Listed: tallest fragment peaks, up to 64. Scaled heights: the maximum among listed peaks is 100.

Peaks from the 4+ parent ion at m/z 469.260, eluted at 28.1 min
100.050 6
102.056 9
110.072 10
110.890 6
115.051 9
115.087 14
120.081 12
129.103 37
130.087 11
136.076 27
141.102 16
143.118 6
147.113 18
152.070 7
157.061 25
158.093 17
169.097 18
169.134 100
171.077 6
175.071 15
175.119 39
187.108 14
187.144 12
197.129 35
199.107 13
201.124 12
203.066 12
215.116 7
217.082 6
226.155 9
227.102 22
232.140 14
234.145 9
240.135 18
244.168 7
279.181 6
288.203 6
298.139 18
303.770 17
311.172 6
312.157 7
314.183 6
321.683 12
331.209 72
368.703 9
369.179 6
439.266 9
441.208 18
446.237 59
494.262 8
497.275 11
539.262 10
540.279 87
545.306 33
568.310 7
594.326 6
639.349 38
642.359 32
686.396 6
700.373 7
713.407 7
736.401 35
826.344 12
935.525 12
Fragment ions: 331.209 y3, 446.237 y4, 175.119 y1, 545.306 y5, 642.359 y6, 298.139 int APE, 240.135 b5-H2O 2+, 158.093 y1-NH3, 232.140 y2, 935.525 b10, 321.683 y6 2+, 497.275 b5, 102.056 immonium E, 226.155 b2, 494.262 int PEAPV, 215.116 y2-NH3, 312.157 int PVD, 311.172 int PAAA, 369.179 int PAAE, 279.181 b3-H2O, 314.183 y3-NH3, 594.326 int PAAEKP
Assignment: KPAAEKPAAAPEAPVDVGR - 99%
Modified residues: none
Chemical formula: C82H136N24O26
Intensity explained: 35%
Bonds covered: 9 of 18
Protein match: AaRS-interacting multifunctional protein 1 (AIMP1, A1Z7K8)
Protein positions: 147-165
Neutral mass: 1873.011 Da

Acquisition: Sample organism: Drosophila melanogaster. Sample conditions: extract: affinity pull-down. Digest: trypsin. Instrument = Q Exactive; fragmentation = HCD.